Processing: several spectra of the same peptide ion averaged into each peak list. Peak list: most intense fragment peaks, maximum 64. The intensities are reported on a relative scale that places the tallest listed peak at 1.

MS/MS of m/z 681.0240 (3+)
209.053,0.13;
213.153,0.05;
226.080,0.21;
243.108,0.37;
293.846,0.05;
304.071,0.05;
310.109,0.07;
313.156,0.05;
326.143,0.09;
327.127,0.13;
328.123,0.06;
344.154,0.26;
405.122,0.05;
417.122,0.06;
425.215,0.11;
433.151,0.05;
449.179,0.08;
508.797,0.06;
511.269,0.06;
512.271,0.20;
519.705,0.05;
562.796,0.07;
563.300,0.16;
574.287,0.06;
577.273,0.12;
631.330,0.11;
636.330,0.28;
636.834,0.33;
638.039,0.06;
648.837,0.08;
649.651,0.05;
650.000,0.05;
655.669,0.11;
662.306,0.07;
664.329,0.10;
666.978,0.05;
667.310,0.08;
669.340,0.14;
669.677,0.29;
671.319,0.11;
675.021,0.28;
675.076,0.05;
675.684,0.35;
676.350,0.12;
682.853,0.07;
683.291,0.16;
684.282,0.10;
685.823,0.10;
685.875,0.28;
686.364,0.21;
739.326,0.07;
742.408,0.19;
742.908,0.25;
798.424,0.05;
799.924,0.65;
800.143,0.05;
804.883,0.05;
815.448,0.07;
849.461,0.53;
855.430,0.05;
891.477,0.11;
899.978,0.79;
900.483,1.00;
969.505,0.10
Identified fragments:
mz,ion
226.080,b2-NH3
243.108,b2
326.143,b3-H2O
327.127,b3-NH3
344.154,b3
425.215,b4-H2O
512.271,y9^2
562.796,y10^2
636.330,y11^2
636.834,y11^2 iso1
671.319,b6
675.021,prec-H2O^3
685.875,y12^2
742.408,y13^2
742.908,y13^2 iso1
798.424,y7-NH3
799.924,y14^2
815.448,y7
849.461,y15^2
891.477,y16-NH3^2
899.978,y16^2
900.483,y16^2 iso1
Candidate sequences:
1. NQTVDLVFTAHPTQSARR, 99%
Elemental formula: C87H141N29O28; Theoretical neutral mass: 2040.0501 Da; Intensity explained: 62%; Taxon: Zea mays; Order not shown by the fragments: N1-Q2, A10-H11, P12-R18

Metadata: The specimen is from Zea mays. MS/MS fragmentation: CID.